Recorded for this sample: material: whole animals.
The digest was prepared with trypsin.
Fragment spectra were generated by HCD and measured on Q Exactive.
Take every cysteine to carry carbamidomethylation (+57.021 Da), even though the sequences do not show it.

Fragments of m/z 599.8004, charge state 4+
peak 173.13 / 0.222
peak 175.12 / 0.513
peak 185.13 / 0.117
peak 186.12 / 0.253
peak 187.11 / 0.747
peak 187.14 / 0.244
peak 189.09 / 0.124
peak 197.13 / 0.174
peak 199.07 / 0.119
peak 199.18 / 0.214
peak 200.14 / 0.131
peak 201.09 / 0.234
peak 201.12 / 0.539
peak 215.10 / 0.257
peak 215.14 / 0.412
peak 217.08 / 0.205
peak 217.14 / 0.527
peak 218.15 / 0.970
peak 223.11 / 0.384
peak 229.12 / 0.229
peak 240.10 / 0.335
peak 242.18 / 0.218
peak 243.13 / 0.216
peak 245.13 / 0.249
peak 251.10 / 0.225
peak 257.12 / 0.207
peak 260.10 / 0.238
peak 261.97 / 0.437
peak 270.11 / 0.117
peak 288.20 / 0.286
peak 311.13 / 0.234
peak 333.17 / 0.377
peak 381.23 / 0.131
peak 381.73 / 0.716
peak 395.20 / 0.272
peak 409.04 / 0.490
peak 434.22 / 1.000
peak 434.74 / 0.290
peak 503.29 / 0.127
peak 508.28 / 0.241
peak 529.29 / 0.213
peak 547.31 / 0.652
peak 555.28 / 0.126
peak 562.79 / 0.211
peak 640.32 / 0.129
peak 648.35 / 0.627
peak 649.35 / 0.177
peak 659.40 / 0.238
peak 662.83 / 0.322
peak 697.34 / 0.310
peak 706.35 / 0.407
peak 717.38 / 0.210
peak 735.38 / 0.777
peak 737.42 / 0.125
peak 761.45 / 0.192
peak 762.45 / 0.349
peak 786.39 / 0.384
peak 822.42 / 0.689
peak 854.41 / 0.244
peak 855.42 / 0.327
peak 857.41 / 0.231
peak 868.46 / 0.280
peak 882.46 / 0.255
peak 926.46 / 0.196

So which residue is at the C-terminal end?
Lysine [K].

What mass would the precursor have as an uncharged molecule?
2395.172 Da, from (m/z − 1.00728) × 4.

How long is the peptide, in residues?
Residue count: 22.

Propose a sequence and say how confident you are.
LKHASSLMQQAESYSSTLTDAK (very strong)

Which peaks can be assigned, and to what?
434.22  y4
218.15  y2
735.38  y7
822.42  y8
547.31  y5
648.35  y6
201.12  y2-NH3
217.14  int(LM-CO)
215.14  int(TL)
706.35  b13^2
223.11  int(SY-CO)
333.17  y3
662.83  b12^2
697.34  b13-H2O^2
434.74  b8^2
868.46  b8
245.13  int(LM)
187.14  int(TL-CO)
260.10  int(MQ)
201.09  int(AE)
251.10  int(SY)
242.18  b2
529.29  y5-H2O
562.79  b10^2
717.38  y7-H2O
257.12  int(QQ)
217.08  int(ES)
197.13  int(TL-H2O)
200.14  y2-H2O
737.42  b7
189.09  int(ST)
199.07  int(ES-H2O)

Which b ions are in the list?
b2, b7, b8, b10, b12 and b13.

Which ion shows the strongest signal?
m/z 434.22 is y4: the last 4 residues (TDAK), charge 1+.

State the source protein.
BRO1 domain-containing protein (TRIADDRAFT_38299, B3S8N5, Trichoplax adhaerens), residues 276 to 297.

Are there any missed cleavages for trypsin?
1, namely after K2.